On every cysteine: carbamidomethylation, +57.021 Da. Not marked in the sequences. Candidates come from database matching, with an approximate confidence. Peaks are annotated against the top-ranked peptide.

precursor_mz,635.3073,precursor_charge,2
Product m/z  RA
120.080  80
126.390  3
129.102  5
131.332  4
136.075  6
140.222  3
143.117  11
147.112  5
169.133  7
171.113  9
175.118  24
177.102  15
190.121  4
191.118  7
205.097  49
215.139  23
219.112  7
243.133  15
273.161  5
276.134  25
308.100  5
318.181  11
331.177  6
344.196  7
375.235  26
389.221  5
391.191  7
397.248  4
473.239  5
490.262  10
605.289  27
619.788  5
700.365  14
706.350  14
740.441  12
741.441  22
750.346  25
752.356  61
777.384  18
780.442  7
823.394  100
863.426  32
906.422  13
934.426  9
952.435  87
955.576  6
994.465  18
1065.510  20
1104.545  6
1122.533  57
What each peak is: 175.12 -> y1 +R, 375.24 -> y3 +SL, 490.26 -> y4 +D, 605.29 -> y5 +S[Formyl], 752.36 -> y6 +F, 823.39 -> y7 +A, 952.44 -> y8 +E, 1065.51 -> y9 +L, 1122.53 -> y10 +G, 205.10 -> b2 +FG, 318.18 -> b3 +L, 473.24 -> y4-NH3, 934.43 -> y8-H2O, 177.10 -> a2, 143.12 -> int(GL-CO), 171.11 -> int(GL), 191.12 -> int(AF-CO), 215.14 -> int(LE-CO), 219.11 -> int(AF), 243.13 -> int(LE), 120.08 -> imm F
Interpretation: FGLEAFS[Formyl]DSLR
Posterior probability: 90%
Precursor error: -2.9 ppm; Matched intensity: 69%; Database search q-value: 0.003; Measured neutral mass: 1268.600 Da

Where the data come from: The origin of the sample is Homo sapiens. Digestion enzyme: trypsin. Data acquired on Orbitrap Fusion Lumos.